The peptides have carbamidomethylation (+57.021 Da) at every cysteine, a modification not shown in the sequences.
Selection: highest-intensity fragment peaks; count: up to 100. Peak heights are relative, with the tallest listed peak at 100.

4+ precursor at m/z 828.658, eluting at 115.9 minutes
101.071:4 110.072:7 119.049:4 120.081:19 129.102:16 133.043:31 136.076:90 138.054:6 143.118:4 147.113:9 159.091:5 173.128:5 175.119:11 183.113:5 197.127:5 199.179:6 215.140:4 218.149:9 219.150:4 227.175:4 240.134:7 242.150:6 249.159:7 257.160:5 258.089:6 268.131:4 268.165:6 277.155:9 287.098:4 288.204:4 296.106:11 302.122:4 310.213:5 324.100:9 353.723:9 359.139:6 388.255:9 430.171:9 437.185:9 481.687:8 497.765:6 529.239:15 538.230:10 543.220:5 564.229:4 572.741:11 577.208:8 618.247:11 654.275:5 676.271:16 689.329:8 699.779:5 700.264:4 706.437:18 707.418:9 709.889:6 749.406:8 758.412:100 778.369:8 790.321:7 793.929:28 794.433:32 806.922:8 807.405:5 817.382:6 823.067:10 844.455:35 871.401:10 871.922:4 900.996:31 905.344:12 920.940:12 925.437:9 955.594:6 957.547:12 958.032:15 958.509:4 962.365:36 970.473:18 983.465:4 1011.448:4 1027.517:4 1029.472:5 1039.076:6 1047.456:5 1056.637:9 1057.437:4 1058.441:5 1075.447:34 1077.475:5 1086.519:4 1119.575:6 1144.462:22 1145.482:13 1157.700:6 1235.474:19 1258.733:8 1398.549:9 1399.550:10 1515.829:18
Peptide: HYM[Oxidation]EVNDGLCYLLTAPCTTTKPQTLGLAK
Confidence in the match: confident
Modified residues: oxidation on M3 | Elemental formula: C144H231N37O46S3 | Calculated monoisotopic mass: 3310.6036 Da | Explained intensity: 68% | From protein: Tyrosine-protein kinase Fgr (Fgr, P14234) | Organism: Mus musculus | Neutral mass: 3310.603 Da | Residues whose order the peaks leave open: H1-E4, K21-L25, G26-L27
Annotation: 758.412 = y14 2+; 136.076 = immonium Y; 962.365 = b8; 844.455 = y16 2+; 1075.447 = b9; 794.433 = y15 2+ isotope; 900.996 = y17 2+; 133.043 = immonium C(cam); 793.929 = y15 2+; 1235.474 = b10; 1515.829 = y14; 129.102 = y1-H2O; 676.271 = b5; 957.547 = y18 2+; 905.344 = b7; 296.106 = int CY-CO; 618.247 = b10 2+; 1399.550 = b11 isotope; 538.230 = b9 2+; 218.149 = y2; 437.185 = int LCY; 1398.549 = b11; 277.155 = int YL; 1056.637 = y10; 324.100 = int CY; 147.113 = y1; 388.255 = y4; 749.406 = y14-H2O 2+; 577.208 = b4; 1258.733 = y12; 481.687 = b8 2+; 689.329 = int PCTTTK; 110.072 = immonium H; 790.321 = b6; 249.159 = int YL-CO; 258.089 = int PC; 199.179 = int LL-CO; 1039.076 = y19 2+; 1157.700 = y11; 955.594 = y9; 709.889 = y13 2+; 359.139 = int PCT; 242.150 = int GLA; 197.127 = int LT-H2O; 1047.456 = a9; 1058.441 = b9-NH3; 699.779 = b11 2+; 101.071 = immonium Q; 227.175 = int LL; 1057.437 = b9-H2O; 1011.448 = b9-CH4SO; 215.140 = int LT; 287.098 = int NDG

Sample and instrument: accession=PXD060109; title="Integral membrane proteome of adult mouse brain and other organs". Organism of origin: Mus musculus. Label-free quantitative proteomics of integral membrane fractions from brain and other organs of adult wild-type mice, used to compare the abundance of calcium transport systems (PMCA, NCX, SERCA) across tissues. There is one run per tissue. Conditions of this sample: genotype: wild type; material: spleen; extract: integral membrane fraction (carbonate-extracted); time: adult. The digestion used trypsin.